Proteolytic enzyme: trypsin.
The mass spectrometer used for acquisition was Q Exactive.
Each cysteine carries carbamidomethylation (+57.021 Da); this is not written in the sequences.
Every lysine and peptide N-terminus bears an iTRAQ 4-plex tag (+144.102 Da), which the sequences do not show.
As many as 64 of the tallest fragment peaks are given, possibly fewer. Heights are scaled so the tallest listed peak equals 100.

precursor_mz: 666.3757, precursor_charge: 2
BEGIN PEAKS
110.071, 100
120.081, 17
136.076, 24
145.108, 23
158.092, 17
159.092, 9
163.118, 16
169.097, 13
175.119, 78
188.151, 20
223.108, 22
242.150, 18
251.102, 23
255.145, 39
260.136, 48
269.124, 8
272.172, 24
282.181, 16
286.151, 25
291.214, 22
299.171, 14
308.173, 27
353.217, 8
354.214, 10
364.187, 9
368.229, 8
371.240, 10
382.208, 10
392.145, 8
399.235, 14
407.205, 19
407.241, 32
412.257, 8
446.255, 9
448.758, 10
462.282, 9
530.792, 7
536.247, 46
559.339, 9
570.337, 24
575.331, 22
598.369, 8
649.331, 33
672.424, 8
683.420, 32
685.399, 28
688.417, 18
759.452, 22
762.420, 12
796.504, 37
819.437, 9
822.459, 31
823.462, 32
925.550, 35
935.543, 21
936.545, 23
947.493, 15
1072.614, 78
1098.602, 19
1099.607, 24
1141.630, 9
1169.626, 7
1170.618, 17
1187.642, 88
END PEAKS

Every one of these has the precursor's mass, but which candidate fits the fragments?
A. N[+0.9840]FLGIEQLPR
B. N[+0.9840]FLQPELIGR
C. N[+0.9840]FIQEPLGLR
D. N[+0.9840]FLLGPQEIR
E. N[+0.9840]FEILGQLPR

Candidate E. Count the b and y ions that match: 8 for A, 5 for B, 5 for C, 5 for D and 14 for E.

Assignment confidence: 99%
Explained peaks:
120.081  Imm-F
145.108  intact tag
158.092  y1-17
175.119  y1
255.145  y2-17
260.136  b1
272.172  y2
299.171  int. LGQ
368.229  y3-17
407.205  b2
412.257  int. ILGQ
536.247  b3
570.337  y5
649.331  b4
683.420  y6
762.420  b5
796.504  y7
819.437  b6
925.550  y8
947.493  b7
1072.614  y9